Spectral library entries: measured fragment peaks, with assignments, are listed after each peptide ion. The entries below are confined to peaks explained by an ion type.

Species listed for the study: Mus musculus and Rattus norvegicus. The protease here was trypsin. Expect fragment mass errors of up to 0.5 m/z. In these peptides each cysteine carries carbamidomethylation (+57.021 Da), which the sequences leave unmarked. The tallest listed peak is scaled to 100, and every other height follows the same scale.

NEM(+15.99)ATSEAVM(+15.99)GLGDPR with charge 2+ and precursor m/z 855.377
mz = 272.1 | rel = 93 | ion = y2+
mz = 387.2 | rel = 12 | ion = y3+
mz = 391.2 | rel = 9 | ion = b3+
mz = 444.3 | rel = 22 | ion = y4+
mz = 545.2 | rel = 10 | ion = b5-H2O+
mz = 563.3 | rel = 13 | ion = b5+
mz = 614.3 | rel = 57 | ion = y6+
mz = 743.4 | rel = 9 | ion = y7-H2O+
mz = 761.4 | rel = 100 | ion = y7+
mz = 779.3 | rel = 12 | ion = b7+
mz = 931.5 | rel = 81 | ion = y9+
mz = 932.5 | rel = 17 | ion = y9+ iso1
mz = 949.5 | rel = 12 | ion = b9+
mz = 1060.6 | rel = 36 | ion = y10+
mz = 1078.5 | rel = 10 | ion = b10-H2O+
mz = 1096.5 | rel = 19 | ion = b10+
mz = 1147.6 | rel = 58 | ion = y11+
mz = 1248.7 | rel = 60 | ion = y12+
mz = 1249.8 | rel = 10 | ion = y12+ iso1
mz = 1266.6 | rel = 51 | ion = b12+
mz = 1319.7 | rel = 19 | ion = y13+
mz = 1323.7 | rel = 20 | ion = b13+
mz = 1420.7 | rel = 10 | ion = b14-H2O+
mz = 1438.6 | rel = 76 | ion = b14+
Reliability: very high

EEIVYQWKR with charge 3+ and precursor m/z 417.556
mz = 241.0 | rel = 4 | ion = b2-H2O+
mz = 300.4 | rel = 5 | ion = y4-H2O++
mz = 309.2 | rel = 9 | ion = y4++
mz = 354.1 | rel = 11 | ion = b3-H2O+
mz = 390.7 | rel = 100 | ion = y5++
mz = 440.2 | rel = 56 | ion = y6++
mz = 453.1 | rel = 12 | ion = b4-H2O+
mz = 496.8 | rel = 23 | ion = y7++
mz = 616.3 | rel = 2 | ion = b5-H2O+
Reliability: very high

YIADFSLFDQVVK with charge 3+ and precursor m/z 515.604
mz = 246.1 | rel = 5 | ion = y2+
mz = 249.2 | rel = 3 | ion = a2+
mz = 277.2 | rel = 5 | ion = b2+
mz = 368.2 | rel = 39 | ion = y6++
mz = 396.7 | rel = 21 | ion = b7-H2O++
mz = 424.8 | rel = 16 | ion = y7++
mz = 463.4 | rel = 7 | ion = b4+
mz = 473.4 | rel = 11 | ion = y4+
mz = 479.2 | rel = 11 | ion = b8++
mz = 541.8 | rel = 4 | ion = y9++
mz = 588.3 | rel = 45 | ion = y5+
mz = 589.2 | rel = 3 | ion = y5+ iso1
mz = 610.4 | rel = 7 | ion = b5+
mz = 634.8 | rel = 12 | ion = y11++
mz = 650.3 | rel = 19 | ion = b11++
mz = 679.2 | rel = 38 | ion = b6-H2O+
mz = 697.3 | rel = 31 | ion = b6+
mz = 699.8 | rel = 23 | ion = b12++
mz = 735.4 | rel = 100 | ion = y6+
mz = 792.3 | rel = 9 | ion = b7-H2O+
mz = 810.4 | rel = 24 | ion = b7+
mz = 848.5 | rel = 8 | ion = y7+
mz = 1200.6 | rel = 4 | ion = b10+
Reliability: very high

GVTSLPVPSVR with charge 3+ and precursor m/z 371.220
mz = 175.1 | rel = 9 | ion = y1+
mz = 327.4 | rel = 19 | ion = y6++ or b7++
mz = 345.1 | rel = 100 | ion = b4+
mz = 411.0 | rel = 17 | ion = b9-H2O++
mz = 458.2 | rel = 25 | ion = y4+ or b5+
mz = 555.4 | rel = 4 | ion = b6+
mz = 654.3 | rel = 46 | ion = y6+ or b7+
Reliability: high